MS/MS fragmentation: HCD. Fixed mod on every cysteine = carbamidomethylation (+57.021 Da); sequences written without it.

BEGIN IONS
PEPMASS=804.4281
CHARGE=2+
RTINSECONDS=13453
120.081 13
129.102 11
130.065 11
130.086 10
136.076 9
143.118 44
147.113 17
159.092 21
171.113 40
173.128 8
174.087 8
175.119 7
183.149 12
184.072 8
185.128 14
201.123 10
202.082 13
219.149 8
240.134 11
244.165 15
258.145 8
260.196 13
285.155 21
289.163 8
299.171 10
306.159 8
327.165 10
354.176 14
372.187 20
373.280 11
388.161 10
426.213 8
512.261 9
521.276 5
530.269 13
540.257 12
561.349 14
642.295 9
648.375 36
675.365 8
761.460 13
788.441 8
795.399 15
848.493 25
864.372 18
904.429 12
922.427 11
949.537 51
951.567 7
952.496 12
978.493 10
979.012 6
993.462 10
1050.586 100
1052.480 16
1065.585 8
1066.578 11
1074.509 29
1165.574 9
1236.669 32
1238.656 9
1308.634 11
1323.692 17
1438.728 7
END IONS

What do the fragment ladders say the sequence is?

The precursor appears at m/z 804.4281 with charge 2+; its neutral mass is 1606.842 Da.

y series, read from the C-terminus, starting from water plus a proton (19.018):
y1 147.113: +128.095 = K
y2 260.196: +113.083 = L/I
y3 373.280: +113.084 = L/I
y? 648.375: +275.095 = maybe M(+15.99) + Q; order not shown
y? 761.460: +113.085 = L/I
y? 848.493: +87.033 = S
y? 949.537: +101.044 = T
y? 1050.586: +101.049 = T
y? 1236.669: +186.083 = W
y? 1323.692: +87.023 = S
Intact peptide (MH+) less the final y ion: 284.16 = maybe Q + R; order not shown

Stepping through the b ions from the N-terminus, beginning from a proton (1.007):
b2 171.113: +170.106 = maybe A + V, or G + L/I; order not shown
b3 285.155: +114.042 = N
b4 372.187: +87.032 = S

So far the sequence reads [gap 170.106]NSWTTSL[gap 275.095]LLK, with masses in place of the unread parts. L stands for leucine or isoleucine, which have the same mass.

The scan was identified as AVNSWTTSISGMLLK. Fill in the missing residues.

AV accounts for the 170.106 gap (calc. 170.106).
SGM accounts for the 275.095 gap (calc. 275.094).
Calculated mass 1606.839 Da; observed 1606.842 Da.

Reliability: 0.99
Explained peaks: 147.11: y(1), 260.20: y(2), 373.28: y(3), 648.38: y(6), 761.46: y(7), 848.49: y(8), 949.54: y(9), 1050.59: y(10), 1236.67: y(11), 1323.69: y(12), 171.11: b(2), 285.16: b(3), 372.19: b(4), 129.10: y(1)-H2O, 130.09: y(1)-NH3, 354.18: b(4)-H2O, 540.26: b(5)-H2O, 143.12: a(2), 173.13: int(SI-CO), 174.09: int(NS-CO), 184.07: int(NS-H2O), 201.12: int(SI), 202.08: int(NS), 240.13: int(ISG-H2O), 258.15: int(ISG), 388.16: int(NSW), 159.09: immonium W